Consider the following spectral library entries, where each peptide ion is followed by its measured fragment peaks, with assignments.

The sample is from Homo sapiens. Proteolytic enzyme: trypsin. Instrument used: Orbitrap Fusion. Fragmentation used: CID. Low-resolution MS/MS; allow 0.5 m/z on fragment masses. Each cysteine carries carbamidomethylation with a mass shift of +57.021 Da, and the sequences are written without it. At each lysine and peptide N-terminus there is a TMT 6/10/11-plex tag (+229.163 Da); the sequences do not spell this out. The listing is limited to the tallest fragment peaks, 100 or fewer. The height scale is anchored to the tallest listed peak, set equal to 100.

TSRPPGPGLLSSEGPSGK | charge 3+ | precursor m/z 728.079
230.12 7
309.33 4 y4(2+)
376.38 6 y1
433.37 16 y2
481.81 9
517.22 3
520.35 15 y3
521.26 4 y3 13C
530.17 4
532.51 16
533.22 3
538.62 10
546.99 19 b9(2+)
547.83 4
556.02 4
557.29 4
574.43 12 b3
589.50 17
603.44 22 b10(2+)
616.45 6
617.49 28 y4
618.38 8 y4 13C
633.04 7
639.74 4
646.97 29 b11(2+)
672.30 10
673.18 8
674.43 75 y5
675.45 16 y5 13C
676.32 12
677.09 4
681.34 7
690.53 14 b12(2+)
695.42 3
696.63 4
700.06 3
701.99 6
704.68 4
705.73 4
707.86 4 y13(2+)
708.71 3
710.24 9
711.43 3
712.22 4
713.47 16
714.63 8
715.58 3
716.37 10
717.15 4
718.36 13
719.25 3
720.38 3
721.60 3
722.26 31 parent-18(3+)
739.74 3
741.13 29
746.26 11
755.08 83 b13(2+)
756.01 4
769.65 4
774.85 4
775.90 3
783.58 42 b14(2+)
784.38 4
785.49 6 y6-18
787.16 4
803.53 8 y6
805.09 30 y15(2+)
808.37 6
815.87 5
847.48 3
853.24 10
861.55 4
875.67 11 b16(2+)
883.20 4 y16(2+)
890.50 17 y7
904.08 4 b17(2+)
913.13 11
926.66 14 y17(2+)
927.58 6
937.30 3
962.57 5 b8-17
968.08 3
977.31 48
978.44 11
979.62 3
992.95 5
995.29 11
1004.19 20
1005.30 11
1012.87 97
1013.73 100
1014.69 34
1015.78 4
1090.59 4 y9
1092.58 4 b9
1205.77 3 b10
1508.86 4 b13
1509.84 4 b13 13C
1565.96 3 b14
Probability: 99%